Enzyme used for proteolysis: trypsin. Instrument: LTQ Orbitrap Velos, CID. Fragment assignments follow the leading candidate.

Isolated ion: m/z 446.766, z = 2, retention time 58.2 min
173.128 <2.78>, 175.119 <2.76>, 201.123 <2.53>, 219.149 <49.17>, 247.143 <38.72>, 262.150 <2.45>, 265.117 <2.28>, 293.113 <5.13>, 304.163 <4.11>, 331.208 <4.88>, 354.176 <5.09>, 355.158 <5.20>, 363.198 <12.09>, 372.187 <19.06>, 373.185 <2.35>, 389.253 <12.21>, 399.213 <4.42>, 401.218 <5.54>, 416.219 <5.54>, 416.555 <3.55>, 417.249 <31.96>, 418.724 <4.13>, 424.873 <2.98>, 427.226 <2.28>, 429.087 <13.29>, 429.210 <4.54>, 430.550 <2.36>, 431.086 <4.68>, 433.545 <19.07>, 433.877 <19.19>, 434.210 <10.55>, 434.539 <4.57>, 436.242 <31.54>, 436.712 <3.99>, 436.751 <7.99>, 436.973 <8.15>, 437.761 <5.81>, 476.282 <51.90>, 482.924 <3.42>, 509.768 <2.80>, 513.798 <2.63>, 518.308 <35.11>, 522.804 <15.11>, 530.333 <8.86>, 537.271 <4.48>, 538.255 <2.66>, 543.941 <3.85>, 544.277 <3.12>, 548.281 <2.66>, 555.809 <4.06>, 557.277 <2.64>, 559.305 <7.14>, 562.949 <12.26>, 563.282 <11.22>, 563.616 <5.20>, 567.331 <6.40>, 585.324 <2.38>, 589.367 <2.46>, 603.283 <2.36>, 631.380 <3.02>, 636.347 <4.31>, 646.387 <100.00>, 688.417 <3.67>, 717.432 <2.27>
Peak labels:
* 175.119 = y1 +R
* 262.150 = y2 +S
* 363.198 = y3 +T
* 476.282 = y4 +I
* 589.367 = y5 +I
* 646.387 = y6 +G
* 247.143 = b2 +FV
* 304.163 = b3 +G
* 417.249 = b4 +I
* 530.333 = b5 +I
* 631.380 = b6 +T
* 219.149 = a2
* 389.253 = a4
* 437.761 = parent-H2O^2
Candidates:
* FVGIITSR - near certain, 99%
Mods: none; Calculated monoisotopic mass: 891.5178 Da; Share of listed intensity explained: 48%; Backbone bonds with an ion: 6 of 7; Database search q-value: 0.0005; Precursor neutral mass: 891.517 Da; Stretches of unproven order: F1-V2